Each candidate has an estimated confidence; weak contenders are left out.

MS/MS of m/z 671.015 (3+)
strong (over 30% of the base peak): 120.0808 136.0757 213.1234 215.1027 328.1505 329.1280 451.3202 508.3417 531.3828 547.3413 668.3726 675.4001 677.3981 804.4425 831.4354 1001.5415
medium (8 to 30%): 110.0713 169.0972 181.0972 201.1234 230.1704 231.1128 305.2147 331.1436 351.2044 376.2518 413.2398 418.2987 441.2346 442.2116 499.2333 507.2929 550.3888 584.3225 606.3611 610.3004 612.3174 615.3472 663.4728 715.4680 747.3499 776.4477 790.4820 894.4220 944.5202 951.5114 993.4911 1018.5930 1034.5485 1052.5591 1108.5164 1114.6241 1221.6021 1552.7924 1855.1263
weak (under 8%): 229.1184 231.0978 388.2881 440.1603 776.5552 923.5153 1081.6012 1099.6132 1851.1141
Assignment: (+42.01)-AVDIQPAC(+57.02)LGLYC(+57.02)GK(+304.21) (near certain, 99%)
Mods: acetylation on the N-terminus, carbamidomethylation on C8, carbamidomethylation on C13 and a TMTpro tag on K15; Share of listed intensity explained: 45%; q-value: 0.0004; Species: Rattus norvegicus; Measured neutral mass: 2010.023 Da
Fragment ions: 136.0757 imm(Y), 213.1234 b2, 305.2147 cleaved tag, 328.1505 b3, 329.1280 int(PAC(+57.02)), 331.1436 int(C(+57.02)LG), 413.2398 a4, 441.2346 b4, 442.2116 int(PAC(+57.02)L), 451.3202 y1, 499.2333 int(PAC(+57.02)LG), 508.3417 y2, 612.3174 int(PAC(+57.02)LGL), 668.3726 y3, 831.4354 y4, 944.5202 y5, 1001.5415 y6, 1114.6241 y7
Probable co-eluting peptide: (+304.21)-AMVALIDVFHQYSGR, 3+, precursor 671.03. Ions: 507.2929 b2, 606.3611 b3, 677.3981 b4, 747.3499 y6, 790.4820 b5, 894.4220 y7, 993.4911 y8, 1018.5930 b7, 1108.5164 y9, 1221.6021 y10

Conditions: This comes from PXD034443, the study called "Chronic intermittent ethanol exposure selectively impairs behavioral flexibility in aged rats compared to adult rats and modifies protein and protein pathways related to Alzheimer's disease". Sample source (organism): Rattus norvegicus. Conditions of this sample: material: hippocampus; time: young adult (8 weeks old at start); tmt mix: ethanol gavage and water gavage rats; fraction: 1. Proteolysis: trypsin. Measurements were performed with Q Exactive HF as the instrument.